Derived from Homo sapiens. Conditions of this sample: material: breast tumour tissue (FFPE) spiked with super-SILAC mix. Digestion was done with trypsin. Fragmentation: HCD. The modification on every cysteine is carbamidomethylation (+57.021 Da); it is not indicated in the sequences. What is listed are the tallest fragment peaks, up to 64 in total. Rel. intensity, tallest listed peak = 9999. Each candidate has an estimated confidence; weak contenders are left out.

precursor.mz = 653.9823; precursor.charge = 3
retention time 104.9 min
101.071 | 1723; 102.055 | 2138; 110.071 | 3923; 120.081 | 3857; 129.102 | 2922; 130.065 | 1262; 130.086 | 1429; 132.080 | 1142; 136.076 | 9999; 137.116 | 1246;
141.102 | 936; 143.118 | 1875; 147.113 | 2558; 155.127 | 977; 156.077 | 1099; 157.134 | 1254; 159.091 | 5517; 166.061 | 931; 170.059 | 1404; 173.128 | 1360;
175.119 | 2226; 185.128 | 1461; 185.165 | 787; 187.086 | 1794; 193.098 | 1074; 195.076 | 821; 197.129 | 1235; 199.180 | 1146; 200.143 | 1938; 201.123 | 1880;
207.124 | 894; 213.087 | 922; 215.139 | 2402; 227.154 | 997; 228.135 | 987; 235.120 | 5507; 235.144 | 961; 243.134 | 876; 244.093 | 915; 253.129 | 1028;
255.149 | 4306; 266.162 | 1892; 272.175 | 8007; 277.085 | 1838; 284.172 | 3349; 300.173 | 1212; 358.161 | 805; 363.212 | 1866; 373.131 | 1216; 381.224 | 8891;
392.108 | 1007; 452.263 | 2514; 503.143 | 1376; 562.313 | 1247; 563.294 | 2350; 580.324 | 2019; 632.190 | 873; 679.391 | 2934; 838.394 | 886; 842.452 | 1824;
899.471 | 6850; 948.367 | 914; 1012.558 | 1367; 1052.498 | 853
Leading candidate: WIQDEM[Oxidation]ELGYVQAPHK 0.99
Formula: C88H130N22O27S; Matched intensity: 65%; Bonds covered: 10 of 15; Protein's organism: Homo sapiens; Residues whose order the peaks leave open: W1-I2, Q3-E7
Annotated peaks: 101.071 is Q immonium, 102.055 is E immonium, 110.071 is H immonium, 129.102 is y1-H2O, 130.086 is y1-NH3, 136.076 is Y immonium, 147.113 is y1, 159.091 is W immonium, 207.124 is internal PH-CO, 215.139 is internal EL-CO, 228.135 is internal VQ, 235.120 is internal PH, 243.134 is internal EL, 244.093 is internal QD, 266.162 is y2-H2O, 272.175 is a2, 277.085 is internal EM[Oxidation], 284.172 is y2, 300.173 is b2, 363.212 is y3-H2O, 381.224 is y3, 452.263 is y4, 563.294 is y5-NH3, 580.324 is y5, 679.391 is y6, 842.452 is y7, 899.471 is y8, 948.367 is b7, 1012.558 is y9